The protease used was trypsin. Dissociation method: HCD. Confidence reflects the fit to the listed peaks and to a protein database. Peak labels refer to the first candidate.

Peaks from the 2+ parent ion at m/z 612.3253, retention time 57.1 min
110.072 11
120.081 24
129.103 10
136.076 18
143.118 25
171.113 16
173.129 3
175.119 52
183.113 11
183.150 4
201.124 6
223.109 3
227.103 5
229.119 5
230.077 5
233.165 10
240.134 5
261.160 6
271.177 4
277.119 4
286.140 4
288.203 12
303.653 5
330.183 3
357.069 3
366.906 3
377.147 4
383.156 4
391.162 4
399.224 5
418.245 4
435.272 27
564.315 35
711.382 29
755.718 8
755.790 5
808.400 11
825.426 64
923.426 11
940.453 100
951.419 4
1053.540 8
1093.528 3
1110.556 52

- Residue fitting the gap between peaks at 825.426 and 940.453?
  Measured gap 115.027 versus residue mass 115.027: a match to aspartate (D).

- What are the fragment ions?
  175.119  y1
288.203  y2
435.272  y3
564.315  y4
711.382  y5
825.426  y6
940.453  y7
1053.540  y8
1110.556  y9
171.113  b2
399.224  b4
271.177  y2-NH3
418.245  y3-NH3
808.400  y6-NH3
923.426  y7-NH3
1093.528  y9-NH3
143.118  a2
201.124  internal ID-CO
229.119  internal ID
230.077  internal DN
233.165  internal FI-CO
261.160  internal FI
277.119  internal FE
286.140  internal GID
377.147  internal DNF
391.162  internal NFE
120.081  imm. F

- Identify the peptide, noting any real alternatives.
  LGIDNFEFIR
Assignment confidence: secure, 99%

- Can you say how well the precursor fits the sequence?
  m/z (calc) = 612.3246; error = +1.2 ppm.

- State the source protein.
  Protein kinase C eta type (PRKCH, P24723, Homo sapiens), residues 350 to 359.

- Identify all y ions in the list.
  y1, y2, y3, y4, y5, y6, y7, y8 and y9.